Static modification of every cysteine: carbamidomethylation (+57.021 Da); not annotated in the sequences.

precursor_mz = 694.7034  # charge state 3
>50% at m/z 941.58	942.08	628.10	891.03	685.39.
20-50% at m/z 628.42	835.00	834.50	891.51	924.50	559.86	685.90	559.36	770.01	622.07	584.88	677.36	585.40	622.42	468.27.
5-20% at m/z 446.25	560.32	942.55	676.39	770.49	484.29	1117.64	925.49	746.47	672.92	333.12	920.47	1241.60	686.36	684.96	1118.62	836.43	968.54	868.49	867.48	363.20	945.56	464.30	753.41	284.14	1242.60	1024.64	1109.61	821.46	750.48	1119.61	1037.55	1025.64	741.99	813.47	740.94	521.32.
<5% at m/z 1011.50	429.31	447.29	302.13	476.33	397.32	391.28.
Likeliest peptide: SLTLEEIHTLAQYVTHAR [near certain, 99%]
Calculated monoisotopic mass: 2081.0906 Da; Error: -1.0 ppm; Taxon: Acidithiobacillus caldus
Peak annotations: b3-H2O (284.14), b3 (302.13), b4-H2O (397.32), y4 (484.29), y16(3+) (628.10), y6 (746.47), b13(2+) (750.48), y13(2+) (770.01), y14(2+) (834.50), y15(2+) (891.03), y16(2+) (941.58), y8 (945.56), b9 (1024.64)

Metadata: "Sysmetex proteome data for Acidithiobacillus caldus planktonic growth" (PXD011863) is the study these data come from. The sample analysed here came from Acidithiobacillus caldus. The sample: material: planktonic cells. Protein digestion was performed with trypsin. The instrument used was LTQ Orbitrap Elite. Fragment masses are of low resolution, good to about 0.5 m/z.